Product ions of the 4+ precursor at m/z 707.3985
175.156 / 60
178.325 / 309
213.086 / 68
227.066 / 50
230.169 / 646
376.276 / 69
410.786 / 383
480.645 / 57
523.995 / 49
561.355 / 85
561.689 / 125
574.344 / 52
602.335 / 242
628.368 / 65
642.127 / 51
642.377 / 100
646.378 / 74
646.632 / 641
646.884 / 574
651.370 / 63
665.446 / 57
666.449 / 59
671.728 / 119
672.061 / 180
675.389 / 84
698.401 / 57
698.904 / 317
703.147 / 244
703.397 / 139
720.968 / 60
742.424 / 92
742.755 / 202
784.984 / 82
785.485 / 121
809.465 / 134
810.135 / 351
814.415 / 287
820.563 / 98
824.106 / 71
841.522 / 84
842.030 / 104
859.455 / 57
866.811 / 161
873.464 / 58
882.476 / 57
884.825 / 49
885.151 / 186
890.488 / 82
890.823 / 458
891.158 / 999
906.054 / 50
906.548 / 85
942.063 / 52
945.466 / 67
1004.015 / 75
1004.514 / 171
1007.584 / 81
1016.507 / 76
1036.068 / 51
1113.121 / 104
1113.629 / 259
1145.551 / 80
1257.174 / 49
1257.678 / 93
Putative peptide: [Acetyl]-SDK[TMT6plex]PDMAEIEK[TMT6plex]FDK[TMT6plex]SK[TMT6plex], 99%
Mods: acetylation on the N-terminus, a TMT 6/10/11-plex tag on K3, a TMT 6/10/11-plex tag on K11, a TMT 6/10/11-plex tag on K14 and a TMT 6/10/11-plex tag on K16; Chemical formula: C114[13C]16H212N24[15N]4O38S; Precursor mass error: -0.3 ppm; Share of listed intensity explained: 45%; Backbone bonds with an ion: 10 of 15; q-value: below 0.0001; From protein: Thymosin beta-4 (TMSB4X, P62328); Species: Homo sapiens; Precursor neutral mass: 2825.565 Da; Order taken from the database: S1-D2, P4-D5, K11-D13, K14-S15
Peaks accounted for:
* 376.276 = y1
* 820.563 = y3
* 410.786 = y3^2
* 480.645 = y6^3
* 784.984 = y7^2
* 841.522 = y8^2
* 561.355 = y8^3
* 906.054 = y9^2
* 671.728 = y11^3
* 1113.121 = y13^2
* 742.424 = y13^3
* 646.378 = y14^4
* 602.335 = b3
* 814.415 = b5
* 945.466 = b6
* 1016.507 = b7
* 1145.551 = b8
* 1004.015 = b13^2
* 227.066 = b2-H2O
* 574.344 = a3
* 703.147 = prec-NH3^4
* 230.169 = whole tag
* 561.689 = y8^3 M+1
* 672.061 = y11^3 M+1
* 703.397 = prec-NH3^4 M+1
* 742.755 = y13^3 M+1
* 785.485 = y7^2 M+1
* 842.030 = y8^2 M+1
* 906.548 = y9^2 M+1
* 1004.514 = b13^2 M+1
* 1113.629 = y13^2 M+1

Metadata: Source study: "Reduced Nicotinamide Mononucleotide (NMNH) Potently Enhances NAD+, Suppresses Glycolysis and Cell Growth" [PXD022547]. Taxonomy: Homo sapiens. Proteins were subjected to digestion with trypsin. For these measurements the instrument was Orbitrap Fusion Lumos and fragmentation was done by HCD.